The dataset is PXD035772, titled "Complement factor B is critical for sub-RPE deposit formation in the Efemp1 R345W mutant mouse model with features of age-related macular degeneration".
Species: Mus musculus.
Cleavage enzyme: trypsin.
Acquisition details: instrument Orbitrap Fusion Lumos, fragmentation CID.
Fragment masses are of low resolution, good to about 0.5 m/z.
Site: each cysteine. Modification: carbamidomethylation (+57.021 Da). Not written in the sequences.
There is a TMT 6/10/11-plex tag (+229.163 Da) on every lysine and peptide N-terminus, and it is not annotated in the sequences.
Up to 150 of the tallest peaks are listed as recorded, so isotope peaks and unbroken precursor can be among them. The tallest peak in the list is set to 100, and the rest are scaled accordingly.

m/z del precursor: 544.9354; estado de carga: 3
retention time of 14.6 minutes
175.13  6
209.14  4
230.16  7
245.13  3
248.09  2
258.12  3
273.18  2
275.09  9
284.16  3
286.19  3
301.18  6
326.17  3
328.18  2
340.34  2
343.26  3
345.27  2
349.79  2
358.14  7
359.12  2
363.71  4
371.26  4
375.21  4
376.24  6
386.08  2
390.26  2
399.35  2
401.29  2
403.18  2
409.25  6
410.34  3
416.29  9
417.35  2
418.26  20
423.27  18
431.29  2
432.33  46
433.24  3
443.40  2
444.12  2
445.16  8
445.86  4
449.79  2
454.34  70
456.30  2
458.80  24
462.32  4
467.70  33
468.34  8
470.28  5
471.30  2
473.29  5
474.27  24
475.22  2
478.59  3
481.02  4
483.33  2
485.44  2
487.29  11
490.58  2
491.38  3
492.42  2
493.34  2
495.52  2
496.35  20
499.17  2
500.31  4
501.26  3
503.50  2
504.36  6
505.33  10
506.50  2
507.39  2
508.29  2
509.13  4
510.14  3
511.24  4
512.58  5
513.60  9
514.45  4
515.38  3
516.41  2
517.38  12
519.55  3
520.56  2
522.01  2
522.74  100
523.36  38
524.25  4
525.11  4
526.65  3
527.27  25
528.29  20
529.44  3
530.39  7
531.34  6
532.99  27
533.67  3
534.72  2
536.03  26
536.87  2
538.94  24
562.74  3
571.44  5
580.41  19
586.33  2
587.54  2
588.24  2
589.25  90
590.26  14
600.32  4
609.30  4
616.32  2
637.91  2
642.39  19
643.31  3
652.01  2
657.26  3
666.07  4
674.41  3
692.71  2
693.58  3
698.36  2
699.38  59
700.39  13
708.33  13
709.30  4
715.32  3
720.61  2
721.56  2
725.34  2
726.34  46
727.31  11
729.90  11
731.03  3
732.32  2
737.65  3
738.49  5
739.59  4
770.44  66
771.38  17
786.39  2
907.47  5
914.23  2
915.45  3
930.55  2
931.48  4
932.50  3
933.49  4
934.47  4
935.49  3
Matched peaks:
y1: 175.13
y3: 416.29
y3 isotope: 417.35
b5++: 432.33
y8++: 454.34
b6-H2O++: 458.80
b6++: 467.70
b2: 474.27
b2 isotope: 475.22
b7-H2O++ or b11+++: 487.29
b7++: 496.35
y9++: 522.74
y4-H2O: 527.27
b8-H2O++: 536.03
prec-H2O+++: 538.94
y10++: 580.41
b3: 589.25
b3 isotope: 590.26
y5: 642.39
y5 isotope: 643.31
y6: 699.38
y6 isotope: 700.39
b4-H2O: 708.33
b4-H2O isotope: 709.30
b4: 726.34
b4 isotope: 727.31
b11++: 729.90
y7: 770.44
y7 isotope: 771.38
y8: 907.47
b6: 934.47
b6 isotope: 935.49
Proposed sequence: EDDHHAGPELQR (99%)
Mods: only the fixed ones | Elemental formula: C65[13C]4H106N21[15N]O24 | Calculated monoisotopic mass: 1631.7855 Da | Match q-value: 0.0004 | Protein match: Sodium bicarbonate cotransporter 3 (Slc4a7, Q8BTY2) | Position in protein: 434-445 | Order taken from the database: E1-D2, P8-E9, L10-Q11